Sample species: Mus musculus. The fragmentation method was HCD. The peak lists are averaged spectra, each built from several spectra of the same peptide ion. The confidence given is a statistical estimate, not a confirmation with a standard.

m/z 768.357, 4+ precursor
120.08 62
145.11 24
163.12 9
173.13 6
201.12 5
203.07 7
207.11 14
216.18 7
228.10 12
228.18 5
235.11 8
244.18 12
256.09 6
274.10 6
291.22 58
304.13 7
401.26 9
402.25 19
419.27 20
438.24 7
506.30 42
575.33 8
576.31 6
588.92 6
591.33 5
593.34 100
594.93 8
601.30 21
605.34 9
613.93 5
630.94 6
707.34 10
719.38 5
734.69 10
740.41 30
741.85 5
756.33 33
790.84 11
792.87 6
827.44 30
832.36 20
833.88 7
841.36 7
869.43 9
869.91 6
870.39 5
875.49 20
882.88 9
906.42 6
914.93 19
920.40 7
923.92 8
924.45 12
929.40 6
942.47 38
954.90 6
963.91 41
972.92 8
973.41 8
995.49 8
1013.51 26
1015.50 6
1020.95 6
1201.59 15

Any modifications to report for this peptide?
Yes, the peptide bears an iTRAQ 4-plex tag on the N-terminus, carbamidomethylation on C8, phosphorylation on S9 and an iTRAQ 4-plex tag on K25.

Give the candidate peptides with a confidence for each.
* [iTRAQ4plex]-VFDVNRPC[Carbamidomethyl]S[Phospho]PDSTTGSLADSFSSQK[iTRAQ4plex] - 99%

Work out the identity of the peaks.
- y4, 593.34
- F immonium, 120.08
- y1, 291.22
- y3, 506.30
- b16-H2O++, 963.91
- y7, 942.47
- b11++, 756.33
- y6, 827.44
- y5, 740.41
- y8, 1013.51
- cleaved tag, 145.11
- b9-H3PO4++, 601.30
- b6, 875.49
- y2, 419.27
- y2-NH3, 402.25
- b9-H3PO4, 1201.59
- int(SF-CO), 207.11
- y7-H2O, 924.45
- b1, 244.18
- b12-H2O++, 790.84
- b11-H3PO4++, 707.34
- b4, 605.34
- y2-H2O, 401.26
- b16-H3PO4++, 923.92
- y8-H2O, 995.49
- y4-H2O, 575.33
- b16++, 972.92
- int(SF), 235.11
- int(DS), 203.07
- b15-H2O++, 920.40
- b6++, 438.24
- b13-H2O++, 841.36
- a1, 216.18
- int(ADS-H2O), 256.09
- int(SL-CO), 173.13
- int(ADS), 274.10
- b15++, 929.40
- b17-NH3++, 1020.95
- y4-NH3, 576.31
- int(SL), 201.12
- b5, 719.38

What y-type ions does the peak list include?
y1, y2, y3, y4, y5, y6, y7 and y8.